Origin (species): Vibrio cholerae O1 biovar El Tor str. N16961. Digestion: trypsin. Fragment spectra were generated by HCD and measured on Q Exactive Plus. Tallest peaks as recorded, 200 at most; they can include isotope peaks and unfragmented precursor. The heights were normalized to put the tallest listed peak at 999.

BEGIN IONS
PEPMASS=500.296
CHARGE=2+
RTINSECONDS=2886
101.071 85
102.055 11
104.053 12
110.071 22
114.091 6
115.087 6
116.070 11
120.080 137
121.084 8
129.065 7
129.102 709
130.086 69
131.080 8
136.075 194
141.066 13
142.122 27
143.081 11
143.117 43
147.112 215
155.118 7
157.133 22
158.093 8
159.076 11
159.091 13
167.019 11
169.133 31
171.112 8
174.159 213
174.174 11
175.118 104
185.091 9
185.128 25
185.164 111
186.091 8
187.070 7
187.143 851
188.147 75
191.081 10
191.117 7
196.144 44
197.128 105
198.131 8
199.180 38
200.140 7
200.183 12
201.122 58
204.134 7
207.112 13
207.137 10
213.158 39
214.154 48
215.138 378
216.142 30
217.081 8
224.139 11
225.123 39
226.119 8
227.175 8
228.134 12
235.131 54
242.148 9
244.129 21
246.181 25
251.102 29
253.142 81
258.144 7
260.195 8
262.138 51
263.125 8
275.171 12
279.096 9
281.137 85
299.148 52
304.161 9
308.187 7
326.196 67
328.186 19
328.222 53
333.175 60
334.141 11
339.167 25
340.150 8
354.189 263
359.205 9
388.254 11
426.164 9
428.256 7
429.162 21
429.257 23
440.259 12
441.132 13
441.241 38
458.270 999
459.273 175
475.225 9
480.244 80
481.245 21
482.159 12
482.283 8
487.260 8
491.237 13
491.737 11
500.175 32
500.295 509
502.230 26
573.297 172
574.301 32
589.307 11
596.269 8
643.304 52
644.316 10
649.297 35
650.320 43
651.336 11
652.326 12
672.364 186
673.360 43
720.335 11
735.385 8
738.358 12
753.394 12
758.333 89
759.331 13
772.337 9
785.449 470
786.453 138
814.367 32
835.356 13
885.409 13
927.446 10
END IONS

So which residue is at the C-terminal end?
Arginine (R).

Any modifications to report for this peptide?
No reportable modification.

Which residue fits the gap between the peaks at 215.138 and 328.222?
Gap of 113.084 observed, consistent with residue mass 113.084 for leucine or isoleucine (L/I).

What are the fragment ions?
175.118 y(1) +R, 458.270 y(4) +PSV, 573.297 y(5) +D, 672.364 y(6) +V, 785.449 y(7) +I, 215.138 b(2) +TI, 328.222 b(3) +I, 158.093 y(1)-NH3, 440.259 y(4)-H2O, 441.241 y(4)-NH3, 197.128 b(2)-H2O, 187.143 a(2), 500.295 precursor++, 185.091 int(PS), 185.164 int(IV-CO), 199.180 int(II-CO), 213.158 int(IV), 227.175 int(II), 328.186 int(IVD), 188.147 a(2) isotope, 198.131 b(2)-H2O isotope, 200.183 int(II-CO) isotope, 216.142 b(2) isotope, 459.273 y(4) isotope, 574.301 y(5) isotope, 786.453 y(7) isotope

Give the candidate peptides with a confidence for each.
1) TIIVDPSVR (very strong)

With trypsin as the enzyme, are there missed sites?
None.